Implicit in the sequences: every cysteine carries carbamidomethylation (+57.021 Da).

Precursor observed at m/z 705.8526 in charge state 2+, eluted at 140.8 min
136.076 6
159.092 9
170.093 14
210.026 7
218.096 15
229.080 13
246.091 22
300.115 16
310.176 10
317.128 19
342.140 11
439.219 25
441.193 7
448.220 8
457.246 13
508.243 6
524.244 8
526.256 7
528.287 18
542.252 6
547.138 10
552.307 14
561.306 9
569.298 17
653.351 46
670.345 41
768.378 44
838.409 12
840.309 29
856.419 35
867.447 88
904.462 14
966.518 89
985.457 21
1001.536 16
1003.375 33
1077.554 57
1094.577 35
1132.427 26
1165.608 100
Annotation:
mz,ion
439.219,y3 +YEK
552.307,y4 +L
653.351,y5 +T
768.378,y6 +D
867.447,y7 +V
966.518,y8 +V
1094.577,y9 +Q
1165.608,y10 +A
246.091,b2 +NM
317.128,b3 +A
1077.554,y9-17
218.096,a2
136.076,Imm-Y
Likeliest peptide: NMAQVVDTLYEK (almost certain)
Theoretical neutral mass: 1409.6861 Da | Share of listed intensity explained: 58% | Bond coverage: 8 of 11 | Protein: PCI domain-containing protein (BN1205_068740, B9PN16) | Taxon: Toxoplasma gondii | Neutral mass: 1409.691 Da | Residues the ladder does not order: N1-M2, Y10-K12

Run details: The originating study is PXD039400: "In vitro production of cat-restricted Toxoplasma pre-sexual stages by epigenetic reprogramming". The study's record names Homo sapiens and Toxoplasma gondii RH. The study tests whether the transcription factors AP2XII-1 and AP2XI-2 repress merozoite genes in Toxoplasma tachyzoites. Human fibroblasts were infected with an RH strain in which both factors carry auxin-inducible degrons. The cells were treated with indole-3-acetic acid for 24, 32 or 48 h or mock-treated, and whole-proteome changes were measured in three biological replicates per condition. Conditions of this sample: strain: RH AP2XII-1 mAID / AP2XI-2 mAID; material: infected human foreskin fibroblast cells; genotype: AP2XII-1 and AP2XI-2 conditional double knockdown (auxin-inducible degron); treatment: indole-3-acetic acid (AP2 depletion); time: 48 h; medium: DMEM with 10% fetal bovine serum. Proteins were subjected to digestion with trypsin. The data come from Q Exactive HF.